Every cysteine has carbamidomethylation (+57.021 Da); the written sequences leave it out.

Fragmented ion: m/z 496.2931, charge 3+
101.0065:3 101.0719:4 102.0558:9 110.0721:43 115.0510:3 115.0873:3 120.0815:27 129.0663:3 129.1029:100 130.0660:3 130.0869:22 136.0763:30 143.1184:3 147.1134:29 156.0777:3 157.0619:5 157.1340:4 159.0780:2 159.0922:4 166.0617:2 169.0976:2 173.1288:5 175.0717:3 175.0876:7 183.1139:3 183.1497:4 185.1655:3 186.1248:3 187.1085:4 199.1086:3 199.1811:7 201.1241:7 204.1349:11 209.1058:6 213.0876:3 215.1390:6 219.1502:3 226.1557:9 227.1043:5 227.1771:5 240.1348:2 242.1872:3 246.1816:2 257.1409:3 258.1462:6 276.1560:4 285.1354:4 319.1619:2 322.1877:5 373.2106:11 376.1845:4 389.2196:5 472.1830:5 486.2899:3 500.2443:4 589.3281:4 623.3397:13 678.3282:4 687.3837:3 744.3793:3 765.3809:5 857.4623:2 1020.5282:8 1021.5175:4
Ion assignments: y1+ (147.1134), y2+ (276.1560), y3+ (373.2106), y3++ (187.1085), y4+ (486.2899), y6+ (744.3793), y7+ (857.4623), y8+ (1020.5282), y10++ (623.3397), y11++ (687.3837), b2+ (242.1872), y1-H2O+ (129.1029), y1-NH3+ (130.0869), y2-H2O+ (258.1462), y2-NH3++ (130.0660), PKY internal (389.2196), immonium E (102.0558), immonium Y (136.0763)
Top hit: LKPKYLEELPEK
P(correct): 0.99
Mods: none
Chemical formula: C70H115N15O20
Monoisotopic mass: 1485.8443 Da
Precursor error: +8.9 ppm
Cleavages seen: 9 of 11
Precursor neutral mass: 1485.857 Da

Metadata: The specimen is from Homo sapiens. Conditions of this sample: method: Q Exactive, LC-MS/MS. Proteins were subjected to digestion with trypsin. Fragmentation: HCD.